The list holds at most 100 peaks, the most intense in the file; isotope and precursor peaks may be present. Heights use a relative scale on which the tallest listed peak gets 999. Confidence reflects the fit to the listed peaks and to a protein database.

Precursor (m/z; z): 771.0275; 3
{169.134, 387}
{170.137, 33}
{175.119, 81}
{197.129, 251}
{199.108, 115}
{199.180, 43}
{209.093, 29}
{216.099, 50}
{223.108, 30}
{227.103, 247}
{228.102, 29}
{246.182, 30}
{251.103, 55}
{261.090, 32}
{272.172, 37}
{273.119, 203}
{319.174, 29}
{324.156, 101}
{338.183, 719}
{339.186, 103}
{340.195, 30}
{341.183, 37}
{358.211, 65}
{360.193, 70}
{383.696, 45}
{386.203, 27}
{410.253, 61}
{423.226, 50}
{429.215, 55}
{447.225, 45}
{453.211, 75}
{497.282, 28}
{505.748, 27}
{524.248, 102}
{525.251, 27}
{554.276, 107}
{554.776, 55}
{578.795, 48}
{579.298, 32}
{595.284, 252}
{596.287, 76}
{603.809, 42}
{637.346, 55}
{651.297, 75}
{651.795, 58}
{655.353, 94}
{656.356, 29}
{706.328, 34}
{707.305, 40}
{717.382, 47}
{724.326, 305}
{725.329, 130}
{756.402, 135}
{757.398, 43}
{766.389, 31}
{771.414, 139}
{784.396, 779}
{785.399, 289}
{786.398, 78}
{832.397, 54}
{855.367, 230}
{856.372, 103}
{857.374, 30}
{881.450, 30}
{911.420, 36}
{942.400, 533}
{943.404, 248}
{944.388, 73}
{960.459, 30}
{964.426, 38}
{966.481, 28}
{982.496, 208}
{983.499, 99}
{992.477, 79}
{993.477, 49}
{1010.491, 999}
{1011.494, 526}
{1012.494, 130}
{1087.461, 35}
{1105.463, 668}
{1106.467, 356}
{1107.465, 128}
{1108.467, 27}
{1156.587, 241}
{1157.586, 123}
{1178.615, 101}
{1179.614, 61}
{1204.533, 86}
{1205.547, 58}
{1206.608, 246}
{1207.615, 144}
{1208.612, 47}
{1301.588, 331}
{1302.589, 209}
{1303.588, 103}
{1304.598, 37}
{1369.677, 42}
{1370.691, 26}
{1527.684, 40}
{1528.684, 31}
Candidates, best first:
- RGPVSGTEPEPVYSMEAADYR 99%
Formula: C99H151N27O35S
Intensity explained: 88%
From protein: Src substrate cortactin (CTTN, Q14247)
Residues: 434-454
Ions assigned: {"175.119": "y1 +R", "338.183": "y2 +Y", "453.211": "y3 +D", "524.248": "y4 +A", "595.284": "y5 +A", "724.326": "y6 +E", "855.367": "y7 +M", "942.400": "y8 +S", "1105.463": "y9 +Y", "1204.533": "y10 +V", "1301.588": "y11 +P", "651.297": "y11^2+", "1527.684": "y13 +PE", "410.253": "b4", "497.282": "b5 +S", "655.353": "b7 +GT", "784.396": "b8 +E", "881.450": "b9 +P", "1010.491": "b10 +E", "505.748": "b10^2+", "554.276": "b11^2+ +P", "1206.608": "b12 +V", "603.809": "b12^2+", "1369.677": "b13 +Y", "707.305": "y6-NH3", "1087.461": "y9-H2O", "637.346": "b7-H2O", "319.174": "b7-H2O^2+", "766.389": "b8-H2O", "383.696": "b8-H2O^2+", "992.477": "b10-H2O", "756.402": "a8", "982.496": "a10", "1178.615": "a12", "169.134": "int(PV-CO)", "197.129": "int(PV)", "199.108": "int(EP-CO)", "209.093": "int(EP-H2O)", "223.108": "int(YS-CO)", "227.103": "int(EP)", "251.103": "int(YS)", "261.090": "int(ME)", "324.156": "int(PEP)", "341.183": "int(GPVS)", "360.193": "int(PVY)", "423.226": "int(PEPV)", "447.225": "int(PVYS)", "170.137": "int(PV-CO) isotope", "339.186": "y2 isotope", "525.251": "y4 isotope", "554.776": "b11^2+ isotope", "596.287": "y5 isotope", "651.795": "y11^2+ isotope", "656.356": "b7 isotope", "725.329": "y6 isotope", "785.399": "b8 isotope", "786.398": "b8 2nd isotope", "856.372": "y7 isotope", "857.374": "y7 2nd isotope", "943.404": "y8 isotope", "983.499": "a10 isotope", "993.477": "b10-H2O isotope", "1011.494": "b10 isotope", "1012.494": "b10 2nd isotope", "1106.467": "y9 isotope", "1107.465": "y9 2nd isotope", "1108.467": "y9 3rd isotope", "1179.614": "a12 isotope", "1207.615": "b12 isotope", "1208.612": "b12 2nd isotope", "1302.589": "y11 isotope", "1303.588": "y11 2nd isotope", "1304.598": "y11 3rd isotope", "1370.691": "b13 isotope", "1528.684": "y13 isotope"}

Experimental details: The analysed material came from Homo sapiens. Sample details: material: high-grade serous ovarian tumour tissue; clinical group: high-grade serous ovarian cancer. The method of fragmentation was HCD.